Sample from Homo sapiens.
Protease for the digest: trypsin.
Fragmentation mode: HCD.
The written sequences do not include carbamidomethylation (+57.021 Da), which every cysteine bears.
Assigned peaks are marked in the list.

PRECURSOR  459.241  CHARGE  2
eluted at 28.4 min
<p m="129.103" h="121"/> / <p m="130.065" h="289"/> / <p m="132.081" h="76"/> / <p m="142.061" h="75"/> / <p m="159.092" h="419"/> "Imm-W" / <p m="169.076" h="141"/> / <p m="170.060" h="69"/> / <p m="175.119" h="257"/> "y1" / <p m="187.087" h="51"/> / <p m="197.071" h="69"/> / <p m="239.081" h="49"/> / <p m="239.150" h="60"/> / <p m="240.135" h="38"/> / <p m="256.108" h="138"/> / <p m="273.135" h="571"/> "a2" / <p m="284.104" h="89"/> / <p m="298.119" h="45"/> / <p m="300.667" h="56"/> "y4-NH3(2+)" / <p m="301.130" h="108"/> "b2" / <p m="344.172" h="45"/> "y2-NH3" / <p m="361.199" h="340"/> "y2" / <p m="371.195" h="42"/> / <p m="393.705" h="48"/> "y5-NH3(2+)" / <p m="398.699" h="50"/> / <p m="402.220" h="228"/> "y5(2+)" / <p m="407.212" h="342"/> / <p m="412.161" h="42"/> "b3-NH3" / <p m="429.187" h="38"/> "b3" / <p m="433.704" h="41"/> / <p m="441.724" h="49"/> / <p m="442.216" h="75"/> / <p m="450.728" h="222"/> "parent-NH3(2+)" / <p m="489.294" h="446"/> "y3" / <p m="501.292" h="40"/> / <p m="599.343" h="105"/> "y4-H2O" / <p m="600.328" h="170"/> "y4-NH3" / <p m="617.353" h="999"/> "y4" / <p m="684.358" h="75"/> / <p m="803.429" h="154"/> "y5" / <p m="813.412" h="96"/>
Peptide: [+43.0058]-AWQKWR [99%]
Modified residues: carbamylation on the N-terminus
Elemental formula: C43H60N14O9
Monoisotopic mass: 916.4668 Da
Share of listed intensity explained: 67%
Protein match: Unconventional myosin-XIX (MYO19, Q96H55)
Location: 816-821
Species: Homo sapiens
Precursor neutral mass: 916.467 Da
Order not shown by the fragments: none